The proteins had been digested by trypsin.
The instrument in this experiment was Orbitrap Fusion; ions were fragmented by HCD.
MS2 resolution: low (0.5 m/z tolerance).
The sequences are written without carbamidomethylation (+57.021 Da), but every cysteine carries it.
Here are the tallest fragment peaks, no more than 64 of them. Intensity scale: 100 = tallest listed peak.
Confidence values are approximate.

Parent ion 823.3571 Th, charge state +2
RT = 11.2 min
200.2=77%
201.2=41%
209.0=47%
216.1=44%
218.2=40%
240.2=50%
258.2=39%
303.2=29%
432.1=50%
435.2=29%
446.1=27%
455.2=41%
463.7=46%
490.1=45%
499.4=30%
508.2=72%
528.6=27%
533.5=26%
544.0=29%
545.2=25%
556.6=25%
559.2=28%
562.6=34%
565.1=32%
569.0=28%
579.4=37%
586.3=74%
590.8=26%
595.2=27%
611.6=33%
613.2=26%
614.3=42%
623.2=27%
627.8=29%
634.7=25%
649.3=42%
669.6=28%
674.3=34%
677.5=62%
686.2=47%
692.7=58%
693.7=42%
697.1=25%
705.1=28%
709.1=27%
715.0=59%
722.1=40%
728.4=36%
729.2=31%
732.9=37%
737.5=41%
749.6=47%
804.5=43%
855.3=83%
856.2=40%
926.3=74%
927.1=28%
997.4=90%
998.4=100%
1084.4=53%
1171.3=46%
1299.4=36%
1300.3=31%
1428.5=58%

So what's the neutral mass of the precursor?
Using (m/z − 1.00728) × 2, the mass is 1644.700 Da.

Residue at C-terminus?
A (alanine).

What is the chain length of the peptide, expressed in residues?
It has 17 residues.

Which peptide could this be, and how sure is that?
HAETSSGGQAASSQEQA
Certainty: 99%

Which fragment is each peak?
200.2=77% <none>
201.2=41% <none>
209.0=47% <b2>
216.1=44% <none>
218.2=40% <y2>
240.2=50% <none>
258.2=39% <none>
303.2=29% <none>
432.1=50% <none>
435.2=29% <none>
446.1=27% <none>
455.2=41% <none>
463.7=46% <none>
490.1=45% <none>
499.4=30% <b11²⁺>
508.2=72% <b5-H2O>
528.6=27% <none>
533.5=26% <none>
544.0=29% <none>
545.2=25% <none>
556.6=25% <none>
559.2=28% <none>
562.6=34% <none>
565.1=32% <none>
569.0=28% <none>
579.4=37% <none>
586.3=74% <b13²⁺>
590.8=26% <none>
595.2=27% <b6-H2O>
611.6=33% <none>
613.2=26% <b6>
614.3=42% <none>
623.2=27% <none>
627.8=29% <none>
634.7=25% <none>
649.3=42% <y6>
669.6=28% <none>
674.3=34% <none>
677.5=62% <none>
686.2=47% <none>
692.7=58% <none>
693.7=42% <none>
697.1=25% <none>
705.1=28% <none>
709.1=27% <none>
715.0=59% <none>
722.1=40% <none>
728.4=36% <none>
729.2=31% <none>
732.9=37% <none>
737.5=41% <none>
749.6=47% <none>
804.5=43% <none>
855.3=83% <b9>
856.2=40% <b9 13C>
926.3=74% <b10>
927.1=28% <b10 13C>
997.4=90% <b11>
998.4=100% <none>
1084.4=53% <b12>
1171.3=46% <b13>
1299.4=36% <b14>
1300.3=31% <b14 13C>
1428.5=58% <b15>

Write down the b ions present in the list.
b2, b6, b9, b10, b11, b12, b13, b14 and b15.

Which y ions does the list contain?
y2 and y6.

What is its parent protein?
Filaggrin (FLG, P20930), residues 1657 to 1673.